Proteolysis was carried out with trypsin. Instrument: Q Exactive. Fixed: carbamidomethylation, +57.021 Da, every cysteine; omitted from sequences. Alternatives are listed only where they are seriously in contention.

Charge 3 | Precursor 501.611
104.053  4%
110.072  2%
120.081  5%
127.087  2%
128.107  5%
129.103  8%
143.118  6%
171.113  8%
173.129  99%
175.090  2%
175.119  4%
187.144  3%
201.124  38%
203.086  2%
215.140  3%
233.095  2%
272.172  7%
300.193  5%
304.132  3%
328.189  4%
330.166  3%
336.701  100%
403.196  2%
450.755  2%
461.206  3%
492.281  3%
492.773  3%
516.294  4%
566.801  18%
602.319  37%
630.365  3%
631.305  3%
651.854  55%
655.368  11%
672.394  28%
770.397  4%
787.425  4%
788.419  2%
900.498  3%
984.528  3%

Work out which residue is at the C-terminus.
Arginine [R].

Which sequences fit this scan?
1. TVVAMTLDPFRPR 99%

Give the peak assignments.
104.05 immonium M
120.08 immonium F
143.12 internal VA-CO
171.11 internal VA
173.13 a2
175.09 internal AM-CO
175.12 y1
187.14 internal TL-CO
201.12 b2
203.09 internal AM
215.14 internal TL
233.10 internal MT
272.17 y2
300.19 b3
304.13 internal AMT
328.19 y5-NH3^2
330.17 internal TLD
336.70 y5^2
450.76 y7^2
461.21 internal MTLD
566.80 y9^2
602.32 y10^2
651.85 y11^2
655.37 y5-NH3
672.39 y5
770.40 y6-NH3
787.43 y6
900.50 y7
984.53 y8-NH3

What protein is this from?
Beta-ketoacyl-[acyl-carrier-protein] synthase III N-terminal domain-containing protein (C5615_36220, A0A2S8I122, Burkholderia cepacia), residues 275 to 287; number of other genes with the same peptide: 11.